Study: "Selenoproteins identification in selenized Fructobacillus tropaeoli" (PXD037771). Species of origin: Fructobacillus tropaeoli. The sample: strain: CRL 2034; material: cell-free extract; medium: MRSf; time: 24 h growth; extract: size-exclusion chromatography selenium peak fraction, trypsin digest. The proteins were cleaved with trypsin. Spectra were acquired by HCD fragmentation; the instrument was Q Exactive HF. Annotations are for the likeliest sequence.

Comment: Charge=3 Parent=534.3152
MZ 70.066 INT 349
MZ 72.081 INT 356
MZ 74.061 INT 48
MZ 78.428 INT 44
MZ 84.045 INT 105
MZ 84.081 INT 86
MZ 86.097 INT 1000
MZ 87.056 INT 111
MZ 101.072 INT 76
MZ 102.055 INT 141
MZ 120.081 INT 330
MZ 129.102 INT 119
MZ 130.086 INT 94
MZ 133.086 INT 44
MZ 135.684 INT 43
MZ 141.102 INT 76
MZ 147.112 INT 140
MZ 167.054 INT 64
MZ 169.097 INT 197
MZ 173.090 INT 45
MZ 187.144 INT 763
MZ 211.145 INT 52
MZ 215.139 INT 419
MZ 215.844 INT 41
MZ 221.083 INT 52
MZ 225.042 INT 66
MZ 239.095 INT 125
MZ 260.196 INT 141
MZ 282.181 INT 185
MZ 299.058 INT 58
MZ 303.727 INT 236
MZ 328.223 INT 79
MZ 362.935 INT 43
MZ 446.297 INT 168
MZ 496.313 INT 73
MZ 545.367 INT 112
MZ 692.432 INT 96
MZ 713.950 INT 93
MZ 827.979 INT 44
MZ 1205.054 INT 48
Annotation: y1 at 147.112, y1^2 at 74.061, y2 at 260.196, y4 at 446.297, y5 at 545.367, y6 at 692.432, b2 at 215.139, b3 at 328.223, b5 at 496.313, y1-H2O at 129.102, y1-NH3 at 130.086, a2 at 187.144, int PA-CO at 141.102, int PA at 169.097, int LP at 211.145, int LPA at 282.181, Imm-P at 70.066, Imm-V at 72.081, Imm-E-H2O at 84.045, Imm-K-NH3 at 84.081, Imm-L/I at 86.097, Imm-N at 87.056, Imm-E at 102.055, Imm-F at 120.081
Best candidate: TILPALGNEFVSVIK - confident, 99%
PTMs: none | Explained intensity: 82% | Cleavages seen: 8 of 14 | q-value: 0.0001 | Order not shown by the fragments: T1-I2, P4-A5, L6-E9, S12-V13